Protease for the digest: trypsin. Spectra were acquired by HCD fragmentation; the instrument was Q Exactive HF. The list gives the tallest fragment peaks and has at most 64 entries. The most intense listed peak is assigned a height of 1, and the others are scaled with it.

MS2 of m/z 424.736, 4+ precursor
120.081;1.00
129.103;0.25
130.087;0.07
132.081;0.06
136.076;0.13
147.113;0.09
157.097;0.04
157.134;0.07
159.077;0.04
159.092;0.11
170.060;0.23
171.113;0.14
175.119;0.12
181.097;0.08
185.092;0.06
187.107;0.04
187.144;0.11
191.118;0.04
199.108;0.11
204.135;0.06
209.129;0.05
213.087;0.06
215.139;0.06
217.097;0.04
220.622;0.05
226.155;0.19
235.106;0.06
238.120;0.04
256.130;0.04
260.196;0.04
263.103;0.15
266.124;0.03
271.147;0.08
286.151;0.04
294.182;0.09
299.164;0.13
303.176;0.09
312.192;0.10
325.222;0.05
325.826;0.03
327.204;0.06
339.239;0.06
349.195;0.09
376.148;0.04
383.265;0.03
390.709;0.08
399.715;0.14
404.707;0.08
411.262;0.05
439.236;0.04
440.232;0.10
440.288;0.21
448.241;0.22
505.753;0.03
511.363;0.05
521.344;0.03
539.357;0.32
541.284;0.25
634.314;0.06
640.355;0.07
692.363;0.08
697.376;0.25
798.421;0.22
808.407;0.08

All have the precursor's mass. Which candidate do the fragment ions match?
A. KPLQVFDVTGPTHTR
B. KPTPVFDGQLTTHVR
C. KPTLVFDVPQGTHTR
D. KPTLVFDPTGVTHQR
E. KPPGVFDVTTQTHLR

Option D.

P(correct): 99%
Fragment annotation: F immonium = 120.081, b5 = 539.357, y6 = 697.376, y4 = 541.284, int. GV-CO = 129.103, y7 = 798.421, y8 2+ = 448.241, b4 = 440.288, b2 = 226.155, int. FD = 263.103, y7 2+ = 399.715, int. PT-CO = 171.113, y8 3+ = 299.164, y1 = 175.119, int. PT = 199.108, int. TL-CO = 187.144, y3 = 440.232, int. PTL = 312.192, y6 2+ = 349.195, int. PTL-H2O = 294.182, y2 = 303.176, y7-H2O 2+ = 390.709, y4 2+ = 271.147, y4 3+ = 181.097, y5 = 640.355, b3 = 327.204, int. DP = 213.087, int. FD-CO = 235.106, int. DP-CO = 185.092, int. TL = 215.139, a5 = 511.363, y3 2+ = 220.622, int. PTLV = 411.262, b2-NH3 = 209.129, int. TG = 159.077, int. PTG = 256.130, y8-H2O 2+ = 439.236, int. PTG-H2O = 238.120, y2-NH3 = 286.151, int. GV = 157.097, b5-H2O = 521.344, int. HQ = 266.124, y9 2+ = 505.753